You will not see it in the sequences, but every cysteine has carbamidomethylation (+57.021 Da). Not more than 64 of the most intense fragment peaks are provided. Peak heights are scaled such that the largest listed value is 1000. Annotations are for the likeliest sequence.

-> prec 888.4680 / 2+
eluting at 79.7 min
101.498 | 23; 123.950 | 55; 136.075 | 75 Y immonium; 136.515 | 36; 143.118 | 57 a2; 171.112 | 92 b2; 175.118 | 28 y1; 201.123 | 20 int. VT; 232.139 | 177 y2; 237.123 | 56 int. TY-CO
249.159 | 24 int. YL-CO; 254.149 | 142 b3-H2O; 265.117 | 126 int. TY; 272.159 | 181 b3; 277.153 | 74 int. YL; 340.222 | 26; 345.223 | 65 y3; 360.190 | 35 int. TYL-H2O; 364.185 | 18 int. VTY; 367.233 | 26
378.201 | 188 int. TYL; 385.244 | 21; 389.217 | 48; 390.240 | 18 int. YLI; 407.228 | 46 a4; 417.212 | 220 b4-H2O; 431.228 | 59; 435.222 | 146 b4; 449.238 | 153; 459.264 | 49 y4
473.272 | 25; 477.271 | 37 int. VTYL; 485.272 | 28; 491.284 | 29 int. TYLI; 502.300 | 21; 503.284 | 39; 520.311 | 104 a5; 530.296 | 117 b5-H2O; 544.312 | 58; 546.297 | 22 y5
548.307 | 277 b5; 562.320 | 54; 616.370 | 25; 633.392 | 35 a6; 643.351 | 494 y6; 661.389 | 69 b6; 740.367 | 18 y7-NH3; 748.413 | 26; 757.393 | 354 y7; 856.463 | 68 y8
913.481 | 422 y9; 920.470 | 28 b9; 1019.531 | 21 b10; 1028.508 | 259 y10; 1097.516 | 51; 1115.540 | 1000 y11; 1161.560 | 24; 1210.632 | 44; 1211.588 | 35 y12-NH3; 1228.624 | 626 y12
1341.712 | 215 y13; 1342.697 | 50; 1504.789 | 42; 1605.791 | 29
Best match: AVTYLISDGVNPSNIGR - 99%
Calculated monoisotopic mass: 1774.9214 Da
Intensity explained: 86%
Backbone bonds with an ion: 15 of 16
Neutral mass: 1774.921 Da

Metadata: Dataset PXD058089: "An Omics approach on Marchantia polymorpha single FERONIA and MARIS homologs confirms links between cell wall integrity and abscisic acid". The sample under study is from Marchantia polymorpha. Recorded for this sample: run type: fraction series; material: thallus with rhizoids; pooled conditions: Tak-1, Tak-2, Mpfer-1, Mpmri-1; extract: strong cation exchange fractionation; fraction: SCX fraction 6. Cleaved with trypsin. Mass spectrometer Q Exactive Plus, fragmentation HCD.